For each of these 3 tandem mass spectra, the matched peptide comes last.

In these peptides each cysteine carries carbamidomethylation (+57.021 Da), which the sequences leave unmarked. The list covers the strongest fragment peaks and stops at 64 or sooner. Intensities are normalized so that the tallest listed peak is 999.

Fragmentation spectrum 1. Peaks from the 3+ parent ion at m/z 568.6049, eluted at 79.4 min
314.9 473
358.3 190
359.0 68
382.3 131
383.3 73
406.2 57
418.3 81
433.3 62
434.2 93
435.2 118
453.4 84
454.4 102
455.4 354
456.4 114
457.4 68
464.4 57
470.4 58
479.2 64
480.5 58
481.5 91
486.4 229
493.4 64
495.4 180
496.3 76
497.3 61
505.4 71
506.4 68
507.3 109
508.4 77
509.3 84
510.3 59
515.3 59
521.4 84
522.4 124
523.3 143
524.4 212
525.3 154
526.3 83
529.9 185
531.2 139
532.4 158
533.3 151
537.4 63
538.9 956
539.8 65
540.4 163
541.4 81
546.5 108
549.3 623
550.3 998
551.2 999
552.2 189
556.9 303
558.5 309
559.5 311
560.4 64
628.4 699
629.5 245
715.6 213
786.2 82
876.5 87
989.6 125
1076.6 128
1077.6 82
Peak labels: 538.9 [b11++] | 628.4 [y5] | 314.9 [y5++] | 629.5 [y5 isotope] | 715.6 [y6] | 529.9 [b11-H2O++] | 495.4 [b10++] | 531.2 [y4] | 1076.6 [b11] | 989.6 [b10] | 876.5 [b9] | 1077.6 [b11 isotope] | 418.3 [y3]
Candidate: (pyro)-QPSPSHDGSLSPLQDR (good, 90%)
Monoisotopic mass: 1702.7911 Da; Bond coverage: 5 of 15; Protein: Protein phosphatase 1 regulatory subunit 14A (PPP1R14A, Q96A00); Measured neutral mass: 1702.793 Da

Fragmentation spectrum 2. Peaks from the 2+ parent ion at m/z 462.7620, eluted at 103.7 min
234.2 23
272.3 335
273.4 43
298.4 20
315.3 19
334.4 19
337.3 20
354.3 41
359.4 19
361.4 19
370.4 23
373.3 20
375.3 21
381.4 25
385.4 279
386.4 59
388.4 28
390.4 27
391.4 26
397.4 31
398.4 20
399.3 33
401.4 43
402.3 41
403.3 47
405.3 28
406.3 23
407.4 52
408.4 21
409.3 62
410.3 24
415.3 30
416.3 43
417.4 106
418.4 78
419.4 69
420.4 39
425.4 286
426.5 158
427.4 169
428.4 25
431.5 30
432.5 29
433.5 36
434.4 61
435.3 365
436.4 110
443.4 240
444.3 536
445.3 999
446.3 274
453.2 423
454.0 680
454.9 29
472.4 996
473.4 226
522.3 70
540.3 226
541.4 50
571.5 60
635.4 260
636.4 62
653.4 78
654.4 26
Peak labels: 454.0 [precursor-H2O++] | 272.3 [y2] | 385.4 [y3] | 635.4 [b6-H2O] | 540.3 [b5] | 427.4 [y7++] | 653.4 [b6] | 636.4 [b6-H2O isotope] | 386.4 [y3 isotope] | 541.4 [b5 isotope] | 403.3 [b4] | 654.4 [b6 isotope]
Candidate: APHPHIPR (good, 95%)
Monoisotopic mass: 923.5090 Da; Bond coverage: 4 of 7; Protein: Isoform 7 of Hepatocyte nuclear factor 1-alpha (HNF1A, P20823-7); Measured neutral mass: 923.509 Da

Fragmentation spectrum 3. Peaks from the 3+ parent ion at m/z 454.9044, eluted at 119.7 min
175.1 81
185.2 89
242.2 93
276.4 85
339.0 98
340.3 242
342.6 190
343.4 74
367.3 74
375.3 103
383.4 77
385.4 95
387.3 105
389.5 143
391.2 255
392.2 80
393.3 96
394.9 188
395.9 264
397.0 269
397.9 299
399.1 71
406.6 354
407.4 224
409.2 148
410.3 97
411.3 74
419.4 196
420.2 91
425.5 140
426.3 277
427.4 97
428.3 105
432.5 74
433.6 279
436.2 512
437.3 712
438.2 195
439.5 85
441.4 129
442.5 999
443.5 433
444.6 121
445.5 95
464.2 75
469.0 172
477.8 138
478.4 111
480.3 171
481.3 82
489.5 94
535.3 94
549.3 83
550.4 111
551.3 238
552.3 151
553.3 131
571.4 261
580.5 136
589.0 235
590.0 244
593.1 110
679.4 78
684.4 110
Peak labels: 442.5 [b7++] | 406.6 [b9+++ or b6++] | 397.0 [y6++] | 571.4 [b4] | 340.3 [y5++] | 551.3 [y4] | 480.3 [y3] | 684.4 [b5] | 679.4 [y5]
Candidate: ERREIQAWM(ox)K (good, 85%)
Monoisotopic mass: 1361.6874 Da; Bond coverage: 4 of 9; Protein: Ciliogenesis and planar polarity effector 1 (CPLANE1, Q9H799); Measured neutral mass: 1361.691 Da

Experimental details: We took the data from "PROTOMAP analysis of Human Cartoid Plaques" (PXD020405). The sample under study is from Homo sapiens. Digest: trypsin. Peptide fragmentation: CID. Fragment tolerance: 0.5 m/z.